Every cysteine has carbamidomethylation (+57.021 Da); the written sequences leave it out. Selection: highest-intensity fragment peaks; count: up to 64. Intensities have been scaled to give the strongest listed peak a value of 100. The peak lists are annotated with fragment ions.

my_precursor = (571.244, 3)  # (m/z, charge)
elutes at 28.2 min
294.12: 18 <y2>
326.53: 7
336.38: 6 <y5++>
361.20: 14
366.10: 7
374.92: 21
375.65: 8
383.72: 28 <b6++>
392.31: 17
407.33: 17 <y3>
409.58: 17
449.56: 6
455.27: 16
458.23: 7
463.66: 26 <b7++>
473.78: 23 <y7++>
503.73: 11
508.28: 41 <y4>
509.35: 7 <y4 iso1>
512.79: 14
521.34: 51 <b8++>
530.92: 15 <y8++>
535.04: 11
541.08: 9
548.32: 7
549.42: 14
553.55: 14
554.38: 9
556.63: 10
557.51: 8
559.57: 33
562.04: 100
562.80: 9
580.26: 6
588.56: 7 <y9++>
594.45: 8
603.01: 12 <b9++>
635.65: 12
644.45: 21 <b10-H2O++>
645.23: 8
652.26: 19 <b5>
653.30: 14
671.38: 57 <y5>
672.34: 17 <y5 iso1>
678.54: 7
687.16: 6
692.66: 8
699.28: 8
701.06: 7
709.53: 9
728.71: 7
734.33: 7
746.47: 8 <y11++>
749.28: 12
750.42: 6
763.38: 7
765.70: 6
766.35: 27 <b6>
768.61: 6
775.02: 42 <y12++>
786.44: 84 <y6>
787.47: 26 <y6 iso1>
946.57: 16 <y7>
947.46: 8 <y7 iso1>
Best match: YGRCDNCDYTLFK 99%
Modified residues: only the fixed ones
Monoisotopic mass: 1710.7130 Da
Share of listed intensity explained: 53%
Precursor neutral mass: 1710.710 Da
Residues the ladder does not order: R3-C4, F12-K13

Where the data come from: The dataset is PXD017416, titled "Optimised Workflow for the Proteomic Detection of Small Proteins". Material from Bacillus subtilis subsp. subtilis str. 168 was analysed. Experimental condition: strain: 168 trp+; material: cells (intracellular proteins); extract: Lys-C digest; method: LTQ Orbitrap Elite, CID. Fragmentation type: CID. Expect fragment mass errors of up to 0.5 m/z.